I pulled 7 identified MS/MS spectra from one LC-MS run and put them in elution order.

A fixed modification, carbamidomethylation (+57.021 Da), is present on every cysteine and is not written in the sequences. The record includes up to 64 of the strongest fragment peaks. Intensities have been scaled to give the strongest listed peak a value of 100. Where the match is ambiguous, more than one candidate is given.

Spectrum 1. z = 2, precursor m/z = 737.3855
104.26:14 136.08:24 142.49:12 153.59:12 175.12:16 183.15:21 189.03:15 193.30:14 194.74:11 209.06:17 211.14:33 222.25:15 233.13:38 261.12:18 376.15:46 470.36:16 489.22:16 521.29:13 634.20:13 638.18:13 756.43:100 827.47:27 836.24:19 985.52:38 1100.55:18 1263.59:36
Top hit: LPYDGTAPVGTQVR
Estimated confidence: 0.90
Other candidates: none
Formula: C65H104N18O21; Precursor error: -4.0 ppm; Matched intensity: 62%; Cleavages seen: 6 of 13
Peak assignments: immonium Y (136.08); y1 (175.12); a2 (183.15); b2 (211.14); PY-CO internal (233.13); PY internal (261.12); PYD internal (376.15); y7 (756.43); y8 (827.47); y10 (985.52); y11 (1100.55)

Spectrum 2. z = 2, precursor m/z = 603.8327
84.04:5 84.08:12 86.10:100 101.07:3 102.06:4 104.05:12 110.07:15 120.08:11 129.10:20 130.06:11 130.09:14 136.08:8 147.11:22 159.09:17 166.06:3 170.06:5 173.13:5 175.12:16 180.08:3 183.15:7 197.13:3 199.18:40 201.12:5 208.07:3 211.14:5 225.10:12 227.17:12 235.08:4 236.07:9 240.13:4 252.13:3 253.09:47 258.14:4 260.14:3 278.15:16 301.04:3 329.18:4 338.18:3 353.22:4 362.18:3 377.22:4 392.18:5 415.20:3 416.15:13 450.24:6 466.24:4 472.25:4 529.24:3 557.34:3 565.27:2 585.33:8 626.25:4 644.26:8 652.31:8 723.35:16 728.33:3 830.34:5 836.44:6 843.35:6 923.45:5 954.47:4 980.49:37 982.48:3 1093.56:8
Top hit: ILGSLAWQYR
Estimated confidence: 0.99
Other candidates: none
Formula: C57H87N15O14; Precursor error: -4.0 ppm; Matched intensity: 48%; Cleavages seen: 8 of 9
Peak assignments: immonium Q-NH3 (84.04); immonium L/I (86.10); immonium Q (101.07); immonium Y (136.08); immonium W (159.09); SL-CO internal (173.13); y1 (175.12); a2 (199.18); SL internal (201.12); b2 (227.17); LGS-H2O internal (240.13); LGS internal (258.14); GSLA internal (329.18); y2 (338.18); b4-H2O (353.22); y5^2+ (362.18); y3 (466.24); y4 (652.31); y5 (723.35); y6 (836.44); y8 (980.49); y9 (1093.56)
Probably co-isolated: DHYLDWVMK (2+, m/z 603.78): y1 (147.11); b2 (253.09); y2 (278.15); y3 (377.22); b3 (416.15); b4 (529.24); b5 (644.26); b6 (830.34); y7 (954.47)

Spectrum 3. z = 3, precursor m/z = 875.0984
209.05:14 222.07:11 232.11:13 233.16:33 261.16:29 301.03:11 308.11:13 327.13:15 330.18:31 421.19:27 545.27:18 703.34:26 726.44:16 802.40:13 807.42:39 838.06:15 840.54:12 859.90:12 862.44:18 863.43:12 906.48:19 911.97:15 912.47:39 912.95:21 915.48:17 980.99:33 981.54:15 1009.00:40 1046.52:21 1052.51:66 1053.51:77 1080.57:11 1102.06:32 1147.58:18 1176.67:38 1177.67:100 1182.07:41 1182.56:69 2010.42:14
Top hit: IFCVSGHVTRPGNYEVPMGVTFR
Estimated confidence: 0.90
Other candidates: none
Formula: C117H179N33O32S2; Precursor error: -3.9 ppm; Matched intensity: 40%; Cleavages seen: 8 of 22
Peak assignments: a2 (233.16); b2 (261.16); b3 (421.19); y7 (807.42); y15^2+ (862.44); y8 (906.48); y16^2+ (911.97); y18^2+ (1009.00); y19^2+ (1052.51); y20^2+ (1102.06); y21^2+ (1182.07); y21^2+ M+1 (1182.56)

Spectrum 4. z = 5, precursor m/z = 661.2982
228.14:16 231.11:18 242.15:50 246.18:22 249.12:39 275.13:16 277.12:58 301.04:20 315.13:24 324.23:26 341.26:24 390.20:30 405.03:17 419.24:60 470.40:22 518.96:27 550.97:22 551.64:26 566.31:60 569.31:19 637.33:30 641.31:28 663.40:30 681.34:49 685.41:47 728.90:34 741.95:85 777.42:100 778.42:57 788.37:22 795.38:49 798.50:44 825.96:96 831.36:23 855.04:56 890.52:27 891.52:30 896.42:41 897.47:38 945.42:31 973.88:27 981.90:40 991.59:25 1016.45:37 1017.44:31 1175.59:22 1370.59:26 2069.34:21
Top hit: VAGFIHDFGGNILDSDHHTDEETNDFLMR
Estimated confidence: 0.90
Other candidates: none
Formula: C143H208N40O49S; Precursor error: -5.7 ppm; Matched intensity: 20%; Cleavages seen: 8 of 28
Peak assignments: b3 (228.14); y3 (419.24); y4 (566.31); y5 (681.34); y6 (795.38); y22^3+ (855.04); y7 (896.42); y11 (1370.59)

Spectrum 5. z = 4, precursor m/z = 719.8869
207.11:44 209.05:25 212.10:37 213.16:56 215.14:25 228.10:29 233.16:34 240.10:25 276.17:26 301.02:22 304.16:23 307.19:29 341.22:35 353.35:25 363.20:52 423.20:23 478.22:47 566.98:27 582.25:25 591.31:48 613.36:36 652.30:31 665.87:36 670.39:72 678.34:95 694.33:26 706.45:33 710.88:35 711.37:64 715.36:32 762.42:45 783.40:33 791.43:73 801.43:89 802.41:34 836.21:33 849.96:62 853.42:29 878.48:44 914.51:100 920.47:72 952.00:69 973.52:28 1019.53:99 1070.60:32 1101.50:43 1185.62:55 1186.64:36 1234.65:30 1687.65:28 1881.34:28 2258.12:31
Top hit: LVQAYEQVHIGDPLKDGVLMGPLIDR
Estimated confidence: 0.90
Other candidates: none
Formula: C129H210N34O38S; Precursor error: -2.8 ppm; Matched intensity: 29%; Cleavages seen: 10 of 25
Peak assignments: b2 (213.16); y5^2+ (307.19); b3 (341.22); HIGD internal (423.20); y5 (613.36); y6 (670.39); y14^2+ (762.42); y7-H2O (783.40); y7 (801.43); y8 (914.51); y18^2+ (973.52); y10 (1070.60); y11 (1185.62)

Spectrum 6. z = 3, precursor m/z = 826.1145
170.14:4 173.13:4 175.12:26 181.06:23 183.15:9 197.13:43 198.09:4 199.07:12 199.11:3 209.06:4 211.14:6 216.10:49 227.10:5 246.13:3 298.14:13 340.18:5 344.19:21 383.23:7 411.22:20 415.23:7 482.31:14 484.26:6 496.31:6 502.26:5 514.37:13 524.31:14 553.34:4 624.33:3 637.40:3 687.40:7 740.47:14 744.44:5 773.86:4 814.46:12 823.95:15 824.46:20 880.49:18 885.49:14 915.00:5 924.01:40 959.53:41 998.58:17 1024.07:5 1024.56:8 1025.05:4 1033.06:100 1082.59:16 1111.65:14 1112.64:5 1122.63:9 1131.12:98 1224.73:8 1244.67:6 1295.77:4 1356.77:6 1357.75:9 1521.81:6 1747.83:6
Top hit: SQPVFASICILSYNRPELLLR
Estimated confidence: 0.99
Other candidates: none
Formula: C112H182N30O31S; Precursor error: -3.7 ppm; Matched intensity: 67%; Cleavages seen: 11 of 20
Peak assignments: y1 (175.12); PV internal (197.13); b2-H2O (198.09); b2-NH3 (199.07); PE-CO internal (199.11); b2 (216.10); PE internal (227.10); PEL internal (340.18); PVF internal (344.19); PVFA internal (415.23); PVFAS internal (502.26); y4 (514.37); y11^2+ (687.40); y6 (740.47); y13^2+ (823.95); y13^2+ M+1 (824.46); y14^2+ (880.49); y15-H2O^2+ (915.00); y15^2+ (924.01); y16^2+ (959.53); y17^2+ (1033.06); y18^2+ (1082.59); y19^2+ (1131.12); y11-NH3 (1356.77)

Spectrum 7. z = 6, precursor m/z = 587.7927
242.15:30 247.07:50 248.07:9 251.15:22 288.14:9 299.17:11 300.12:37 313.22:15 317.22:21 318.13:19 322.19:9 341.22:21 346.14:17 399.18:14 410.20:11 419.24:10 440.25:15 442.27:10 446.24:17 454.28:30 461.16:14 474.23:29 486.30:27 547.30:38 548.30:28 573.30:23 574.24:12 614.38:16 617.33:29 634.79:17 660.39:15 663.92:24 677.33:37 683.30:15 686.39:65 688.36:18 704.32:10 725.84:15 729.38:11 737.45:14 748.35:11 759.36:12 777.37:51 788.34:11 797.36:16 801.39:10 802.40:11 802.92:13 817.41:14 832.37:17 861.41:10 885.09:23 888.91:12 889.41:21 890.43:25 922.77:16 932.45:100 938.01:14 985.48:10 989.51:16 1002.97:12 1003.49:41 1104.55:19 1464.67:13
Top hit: SETVLGAVIAHASAHFSEIHSCLDVLCYHLGK
Estimated confidence: 0.90
Other candidates: none
Formula: C155H241N43O47S2; Precursor error: -3.0 ppm; Matched intensity: 19%; Cleavages seen: 9 of 31
Peak assignments: b3-H2O (300.12); y3 (317.22); b3 (318.13); b4-H2O (399.18); y4 (454.28); y5 (617.33); y6 (777.37); y13^2+ (801.39); y8 (989.51); y9 (1104.55); y12 (1464.67)

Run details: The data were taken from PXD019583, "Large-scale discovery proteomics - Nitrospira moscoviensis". Sample: Nitrospira moscoviensis. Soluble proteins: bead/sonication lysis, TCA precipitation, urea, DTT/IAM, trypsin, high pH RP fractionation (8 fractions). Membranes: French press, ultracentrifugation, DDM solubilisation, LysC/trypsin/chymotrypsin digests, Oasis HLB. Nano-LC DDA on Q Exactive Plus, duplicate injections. Conditions of this sample: run type: fraction series; strain: M-1; genome: NZ_CP011801.1; material: cells; medium: NOB mineral salts medium with nitrite; setting: membrane bioreactor, steady state; extract: soluble protein fraction, high pH reversed-phase fractionated; fraction: high pH fraction 8. enzyme=trypsin.